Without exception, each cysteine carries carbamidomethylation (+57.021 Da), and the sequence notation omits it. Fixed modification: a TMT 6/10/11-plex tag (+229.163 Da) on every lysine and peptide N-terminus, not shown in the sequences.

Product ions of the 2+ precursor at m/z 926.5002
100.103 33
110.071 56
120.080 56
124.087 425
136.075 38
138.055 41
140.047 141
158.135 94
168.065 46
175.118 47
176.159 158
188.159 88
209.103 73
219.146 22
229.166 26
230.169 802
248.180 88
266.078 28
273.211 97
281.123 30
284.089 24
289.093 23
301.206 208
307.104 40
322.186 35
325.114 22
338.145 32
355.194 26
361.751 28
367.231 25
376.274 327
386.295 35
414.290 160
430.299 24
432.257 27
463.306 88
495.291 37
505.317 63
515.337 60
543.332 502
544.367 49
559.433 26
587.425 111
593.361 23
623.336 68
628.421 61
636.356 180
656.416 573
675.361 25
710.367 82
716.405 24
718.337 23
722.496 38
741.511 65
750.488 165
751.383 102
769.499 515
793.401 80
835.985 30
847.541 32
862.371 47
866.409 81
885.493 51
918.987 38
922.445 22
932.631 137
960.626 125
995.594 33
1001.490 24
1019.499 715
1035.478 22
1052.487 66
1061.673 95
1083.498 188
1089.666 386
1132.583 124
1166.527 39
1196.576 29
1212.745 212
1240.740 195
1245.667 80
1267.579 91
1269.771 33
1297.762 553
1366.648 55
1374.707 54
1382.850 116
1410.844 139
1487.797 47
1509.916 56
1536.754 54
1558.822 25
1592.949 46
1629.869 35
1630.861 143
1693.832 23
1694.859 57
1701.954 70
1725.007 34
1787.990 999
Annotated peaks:
| m/z | ion |
|---|---|
| 376.27 | y1 +K |
| 463.31 | y2 +S |
| 623.34 | y3 +C |
| 710.37 | y4 +S |
| 1083.50 | y7 +PEM[+15.9949] |
| 1196.58 | y8 +L |
| 301.21 | b1 +A |
| 414.29 | b2 +L |
| 543.33 | b3 +E |
| 656.42 | b4 +L |
| 769.50 | b5 +L |
| 995.59 | b7 +PE |
| 793.40 | y5-CH4SO |
| 922.45 | y6-CH4SO |
| 1019.50 | y7-CH4SO |
| 1132.58 | y8-CH4SO |
| 1245.67 | y9-CH4SO |
| 1374.71 | y10-CH4SO |
| 1487.80 | y11-CH4SO |
| 273.21 | a1 |
| 386.30 | a2 |
| 515.34 | a3 |
| 628.42 | a4 |
| 230.17 | intact tag |
Candidates, best first:
1. ALELLPEM[+15.9949]SCSK, firm
Molecular formula: C74[13C]8H140N16[15N]2O25S2; Calculated mass: 1850.9888 Da; Error: -1.6 ppm; Explained intensity: 42%; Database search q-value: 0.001; Protein match: T-complex protein 1 subunit theta (NEMVEDRAFT_v1g244189, A7SBU6); Position in protein: 138-149; Taxon: Nematostella vectensis; Observed mass: 1850.986 Da; Residues the ladder does not order: P6-E7

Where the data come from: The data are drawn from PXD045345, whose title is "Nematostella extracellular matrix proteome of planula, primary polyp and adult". The analysed material came from Nematostella vectensis. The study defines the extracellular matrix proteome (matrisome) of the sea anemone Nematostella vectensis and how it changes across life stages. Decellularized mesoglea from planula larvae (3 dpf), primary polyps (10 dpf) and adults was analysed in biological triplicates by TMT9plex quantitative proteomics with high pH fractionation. The sample: material: decellularized mesoglea (extracellular matrix). The digest was prepared with trypsin. Data were collected on Q Exactive.